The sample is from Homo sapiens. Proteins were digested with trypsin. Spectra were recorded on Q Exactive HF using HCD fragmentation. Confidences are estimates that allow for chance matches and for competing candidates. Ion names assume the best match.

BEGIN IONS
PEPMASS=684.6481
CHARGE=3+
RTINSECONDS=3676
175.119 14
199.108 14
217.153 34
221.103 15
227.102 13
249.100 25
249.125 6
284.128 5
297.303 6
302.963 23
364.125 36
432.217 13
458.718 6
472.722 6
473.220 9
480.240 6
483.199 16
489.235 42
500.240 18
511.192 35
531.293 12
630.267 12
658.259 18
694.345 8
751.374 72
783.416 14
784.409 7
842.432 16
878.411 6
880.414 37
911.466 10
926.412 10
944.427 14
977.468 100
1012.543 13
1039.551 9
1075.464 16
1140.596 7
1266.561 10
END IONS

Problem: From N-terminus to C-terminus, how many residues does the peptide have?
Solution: Its length is 17 residues.

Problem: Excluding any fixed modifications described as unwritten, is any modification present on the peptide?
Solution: Yes, it is modified: cyclisation to pyroglutamate on the N-terminus.

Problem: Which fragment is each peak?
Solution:
175.119  y_1
199.108  internal PE-CO
221.103  a_2
227.102  internal PE
249.100  b_2
364.125  b_3
432.217  y_3
472.722  b_8++
480.240  y_8-H2O++
483.199  a_4
489.235  y_8++
511.192  b_4
531.293  y_4
630.267  a_5
658.259  b_5
694.345  y_5
751.374  y_6
880.414  y_7
926.412  b_8-H2O
944.427  b_8
977.468  y_8
1075.464  b_9
1266.561  y_11

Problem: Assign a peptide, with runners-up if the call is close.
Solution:
  [-17.0265]-QHDFFKSAMPEGYVQER, 99%

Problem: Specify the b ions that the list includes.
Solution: b2, b3, b4, b5, b8 and b9.

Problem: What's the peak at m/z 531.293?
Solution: Ion y_4 is the peak at m/z 531.293: the last 4 residues (VQER), charge 1+.

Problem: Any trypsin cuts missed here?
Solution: Cleavage was missed after K6, for a total of 1.

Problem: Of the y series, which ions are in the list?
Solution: y1, y3, y4, y5, y6, y7, y8 and y11.